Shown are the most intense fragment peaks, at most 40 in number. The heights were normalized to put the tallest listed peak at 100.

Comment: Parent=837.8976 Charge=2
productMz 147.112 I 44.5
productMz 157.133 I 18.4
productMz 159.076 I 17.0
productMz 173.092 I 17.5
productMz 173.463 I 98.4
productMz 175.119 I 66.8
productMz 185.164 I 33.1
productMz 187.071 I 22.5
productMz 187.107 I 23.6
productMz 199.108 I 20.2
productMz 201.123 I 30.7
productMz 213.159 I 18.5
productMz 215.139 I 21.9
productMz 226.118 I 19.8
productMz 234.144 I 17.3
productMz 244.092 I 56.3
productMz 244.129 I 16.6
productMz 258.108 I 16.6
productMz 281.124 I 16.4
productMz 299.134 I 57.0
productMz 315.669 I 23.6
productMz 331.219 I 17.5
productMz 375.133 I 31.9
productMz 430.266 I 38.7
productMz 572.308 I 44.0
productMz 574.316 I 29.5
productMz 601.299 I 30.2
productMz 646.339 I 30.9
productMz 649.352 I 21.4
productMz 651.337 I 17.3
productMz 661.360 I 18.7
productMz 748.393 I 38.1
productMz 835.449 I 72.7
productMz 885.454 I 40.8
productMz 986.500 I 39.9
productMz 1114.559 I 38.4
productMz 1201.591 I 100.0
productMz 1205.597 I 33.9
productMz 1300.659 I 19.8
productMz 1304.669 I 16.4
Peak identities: 159.08 a2, 175.12 y1, 187.07 b2, 226.12 internal VSG-H2O, 244.09 b3, 244.13 internal VSG, 375.13 b4, 601.30 y12²⁺, 661.36 y6, 748.39 y7, 885.45 y8, 986.50 y9, 1114.56 y11, 1201.59 y12, 1300.66 y13
Match: ADGMVSGATHSTANTVR
ID confidence: confident, 99%
Modifications: none
Chemical formula: C66H111N23O26S
Monoisotopic mass: 1673.7791 Da
Mass error: +0.9 ppm
Matched intensity: 42%
Backbone bonds with an ion: 10 of 16
Observed mass: 1673.781 Da
Stretches of unproven order: A1-D2, G7-A8, T12-V16

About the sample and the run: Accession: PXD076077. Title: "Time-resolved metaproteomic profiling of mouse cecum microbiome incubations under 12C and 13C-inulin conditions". Enzymatic digestion was performed using trypsin. Fragmentation was carried out by HCD, with Orbitrap Fusion as the instrument.